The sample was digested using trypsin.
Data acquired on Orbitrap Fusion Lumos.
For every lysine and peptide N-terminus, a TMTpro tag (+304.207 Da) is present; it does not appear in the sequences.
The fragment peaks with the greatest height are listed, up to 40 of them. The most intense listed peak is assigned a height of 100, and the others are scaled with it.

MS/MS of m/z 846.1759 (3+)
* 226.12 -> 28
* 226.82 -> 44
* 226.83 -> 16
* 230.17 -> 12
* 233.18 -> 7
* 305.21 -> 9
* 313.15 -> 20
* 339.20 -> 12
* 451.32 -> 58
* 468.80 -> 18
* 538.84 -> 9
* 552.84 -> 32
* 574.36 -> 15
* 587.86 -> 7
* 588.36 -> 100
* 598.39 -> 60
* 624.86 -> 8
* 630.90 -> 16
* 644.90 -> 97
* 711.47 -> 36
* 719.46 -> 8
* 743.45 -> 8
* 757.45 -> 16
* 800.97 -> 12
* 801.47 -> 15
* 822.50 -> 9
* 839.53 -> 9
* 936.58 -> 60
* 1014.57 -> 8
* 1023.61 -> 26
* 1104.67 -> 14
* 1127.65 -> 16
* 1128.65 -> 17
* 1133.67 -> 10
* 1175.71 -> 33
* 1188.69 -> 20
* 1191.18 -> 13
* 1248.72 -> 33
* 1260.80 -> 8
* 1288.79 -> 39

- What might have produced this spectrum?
  GKFYALPQSPQLFK [0.99]

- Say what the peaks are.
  {"internal PQ": 226.12, "whole tag": 305.21, "internal PQS": 313.15, "internal LPQ": 339.20, "y1": 451.32, "y5^2": 468.80, "b4^2": 552.84, "b5^2": 588.36, "y2": 598.39, "y8^2": 624.86, "b6^2": 644.90, "y3": 711.47, "b8^2": 757.45, "b9^2": 800.97, "b9^2 isotope": 801.47, "y4-NH3": 822.50, "y4": 839.53, "y5": 936.58, "y6": 1023.61, "b4": 1104.67, "y7-H2O": 1133.67, "b5": 1175.71, "y8": 1248.72, "a6": 1260.80, "b6": 1288.79}

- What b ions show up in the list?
  b4, b5, b6, b8 and b9.

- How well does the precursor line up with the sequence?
  The expected m/z is 846.1751, making the error +0.9 ppm.

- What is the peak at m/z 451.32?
  m/z 451.32 corresponds to y1, i.e. the last residue (K), charge 1+.